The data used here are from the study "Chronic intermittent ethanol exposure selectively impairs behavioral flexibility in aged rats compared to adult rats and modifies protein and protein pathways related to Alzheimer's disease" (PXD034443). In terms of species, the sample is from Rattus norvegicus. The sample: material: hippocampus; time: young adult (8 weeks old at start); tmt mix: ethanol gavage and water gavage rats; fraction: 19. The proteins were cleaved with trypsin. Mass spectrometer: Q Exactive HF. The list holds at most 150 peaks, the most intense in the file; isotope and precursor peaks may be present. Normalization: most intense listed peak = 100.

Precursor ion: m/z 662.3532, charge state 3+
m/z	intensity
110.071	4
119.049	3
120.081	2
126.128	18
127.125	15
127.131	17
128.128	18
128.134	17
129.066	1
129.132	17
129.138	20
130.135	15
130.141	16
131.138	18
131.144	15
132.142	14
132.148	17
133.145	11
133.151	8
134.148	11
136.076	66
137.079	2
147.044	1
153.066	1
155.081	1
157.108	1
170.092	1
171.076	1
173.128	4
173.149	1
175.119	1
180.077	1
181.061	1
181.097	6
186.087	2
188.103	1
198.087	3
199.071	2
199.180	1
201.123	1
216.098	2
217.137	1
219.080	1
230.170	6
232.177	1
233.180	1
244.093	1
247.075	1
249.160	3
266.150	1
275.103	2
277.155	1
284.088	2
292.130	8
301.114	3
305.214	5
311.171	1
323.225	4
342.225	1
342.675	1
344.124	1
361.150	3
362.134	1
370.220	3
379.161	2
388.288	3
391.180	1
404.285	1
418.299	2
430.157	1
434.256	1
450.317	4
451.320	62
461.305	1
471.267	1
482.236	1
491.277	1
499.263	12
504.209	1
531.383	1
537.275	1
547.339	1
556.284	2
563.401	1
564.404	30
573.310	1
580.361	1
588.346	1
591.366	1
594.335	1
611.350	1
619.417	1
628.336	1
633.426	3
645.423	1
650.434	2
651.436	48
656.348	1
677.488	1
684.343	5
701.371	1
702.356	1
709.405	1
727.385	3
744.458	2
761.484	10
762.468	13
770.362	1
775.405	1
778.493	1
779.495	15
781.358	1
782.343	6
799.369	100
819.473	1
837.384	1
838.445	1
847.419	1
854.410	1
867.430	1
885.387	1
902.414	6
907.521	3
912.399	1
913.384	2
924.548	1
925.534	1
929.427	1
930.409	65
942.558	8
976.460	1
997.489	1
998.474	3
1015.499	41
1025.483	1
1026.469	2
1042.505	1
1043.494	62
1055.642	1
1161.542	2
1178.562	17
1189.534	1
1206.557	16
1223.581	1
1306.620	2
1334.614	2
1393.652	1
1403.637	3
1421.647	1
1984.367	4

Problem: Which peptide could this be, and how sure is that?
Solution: RNVEGQDMLYQSLK(+304.21) [very strong, 99%]

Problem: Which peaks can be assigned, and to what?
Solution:
y1+: 451.320
y2+: 564.404
y3+: 651.436
y4+: 779.495
y5+: 942.558
y6+: 1055.642
b3+: 370.220
b4+: 499.263
b5+: 556.284
b6+: 684.343
b6++: 342.675
b7+: 799.369
b8+: 930.409
b9+: 1043.494
b10+: 1206.557
b11+: 1334.614
b12+: 1421.647
y3-H2O+: 633.426
y4-H2O+: 761.484
y4-NH3+: 762.468
y5-H2O+: 924.548
y5-NH3+: 925.534
b4-NH3+: 482.236
b7-H2O+: 781.358
b7-NH3+: 782.343
b7-H2O++: 391.180
b8-H2O+: 912.399
b8-NH3+: 913.384
b9-H2O+: 1025.483
b9-NH3+: 1026.469
b10-NH3+: 1189.534
b12-H2O+: 1403.637
a3+: 342.225
a4+: 471.267
a8+: 902.414
a9+: 1015.499
a10+: 1178.562
a11+: 1306.620
a12+: 1393.652
parent-H2O+++: 656.348
internal-SL-CO: 173.128
internal-GQ: 186.087
internal-QS-CO: 188.103
internal-QS-H2O: 198.087
internal-SL: 201.123
internal-QS: 216.098
internal-DM-CO: 219.080
internal-QD: 244.093
internal-DM: 247.075
internal-LY-CO: 249.160
internal-LY: 277.155
internal-YQ: 292.130
internal-GQD: 301.114
internal-YQS-H2O: 361.150
internal-YQS: 379.161
internal-EGQD: 430.157
Imm-Y: 136.076
tag ion: 305.214
reporter: 126.128
reporter: 127.125
reporter: 127.131
reporter: 128.128
reporter: 128.134
reporter: 129.132
reporter: 129.138
reporter: 130.135
reporter: 130.141
reporter: 131.138
reporter: 131.144
reporter: 132.142
reporter: 132.148
reporter: 133.145
reporter: 133.151
reporter: 134.148
Imm-Y 13C: 137.079

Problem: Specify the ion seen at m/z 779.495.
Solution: The peak at m/z 779.495 is y4+: the last 4 residues (QSLK), charge 1+.

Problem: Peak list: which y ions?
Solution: y1, y2, y3, y4, y5 and y6.

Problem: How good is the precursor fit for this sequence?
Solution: The mass error is +0.3 ppm, as the calculated m/z is 662.3530.